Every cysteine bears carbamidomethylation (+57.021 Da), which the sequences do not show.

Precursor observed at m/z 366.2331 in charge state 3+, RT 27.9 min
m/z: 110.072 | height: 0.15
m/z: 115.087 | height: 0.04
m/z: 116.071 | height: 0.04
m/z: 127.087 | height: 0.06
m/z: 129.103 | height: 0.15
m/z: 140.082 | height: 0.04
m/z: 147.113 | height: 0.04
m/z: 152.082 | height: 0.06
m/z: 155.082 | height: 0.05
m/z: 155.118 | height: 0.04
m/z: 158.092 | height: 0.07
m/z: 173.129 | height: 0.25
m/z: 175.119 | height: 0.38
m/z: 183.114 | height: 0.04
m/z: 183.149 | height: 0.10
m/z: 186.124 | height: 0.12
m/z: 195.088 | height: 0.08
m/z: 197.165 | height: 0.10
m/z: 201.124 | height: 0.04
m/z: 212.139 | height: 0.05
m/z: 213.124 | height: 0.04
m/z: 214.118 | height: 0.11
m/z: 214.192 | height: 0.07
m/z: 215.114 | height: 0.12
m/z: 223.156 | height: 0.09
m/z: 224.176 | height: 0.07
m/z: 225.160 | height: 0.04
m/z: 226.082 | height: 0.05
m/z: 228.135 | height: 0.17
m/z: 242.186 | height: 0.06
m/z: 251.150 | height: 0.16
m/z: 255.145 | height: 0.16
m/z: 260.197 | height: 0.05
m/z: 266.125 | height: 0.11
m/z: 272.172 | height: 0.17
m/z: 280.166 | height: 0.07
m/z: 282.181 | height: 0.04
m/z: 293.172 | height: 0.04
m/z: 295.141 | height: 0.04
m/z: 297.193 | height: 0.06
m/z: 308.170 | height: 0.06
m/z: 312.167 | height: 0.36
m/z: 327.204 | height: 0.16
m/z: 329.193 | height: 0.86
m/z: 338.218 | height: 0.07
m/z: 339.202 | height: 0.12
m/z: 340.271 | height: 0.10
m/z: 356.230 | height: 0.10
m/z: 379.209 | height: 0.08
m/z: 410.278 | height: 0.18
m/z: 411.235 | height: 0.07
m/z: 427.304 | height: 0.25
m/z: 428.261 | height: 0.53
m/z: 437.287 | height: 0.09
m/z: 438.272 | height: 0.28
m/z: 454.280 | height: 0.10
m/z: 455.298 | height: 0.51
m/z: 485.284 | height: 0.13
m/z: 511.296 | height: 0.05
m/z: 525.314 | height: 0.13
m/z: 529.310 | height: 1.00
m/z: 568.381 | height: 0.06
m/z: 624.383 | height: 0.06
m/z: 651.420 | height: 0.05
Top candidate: KLNVITVGPR [99%]
Modifications: none
Precursor mass error: +0.9 ppm
Matched intensity: 72%
Protein: Catalase (CAT, P04040)
Precursor neutral mass: 1095.677 Da
Fragment matches:
- 127.087: int. GP-CO
- 155.082: int. GP
- 158.092: y_1-NH3
- 173.129: int. TV-CO
- 175.119: y_1
- 183.114: int. TV-H2O
- 186.124: int. NV-CO
- 201.124: int. TV
- 214.118: int. NV
- 214.192: a_2
- 224.176: b_2-H2O
- 225.160: b_2-NH3
- 228.135: int. LN
- 242.186: b_2
- 255.145: y_2-NH3
- 272.172: y_2
- 312.167: y_3-NH3
- 327.204: int. LNV
- 329.193: y_3
- 338.218: b_3-H2O
- 339.202: b_3-NH3
- 356.230: b_3
- 411.235: y_4-NH3
- 427.304: a_4
- 428.261: y_4
- 437.287: b_4-H2O
- 438.272: b_4-NH3
- 455.298: b_4
- 511.296: y_5-H2O
- 529.310: y_5
- 568.381: b_5
- 624.383: y_6-H2O
- 651.420: b_6-H2O

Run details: The sample is from Homo sapiens. Precursor fragmentation: HCD.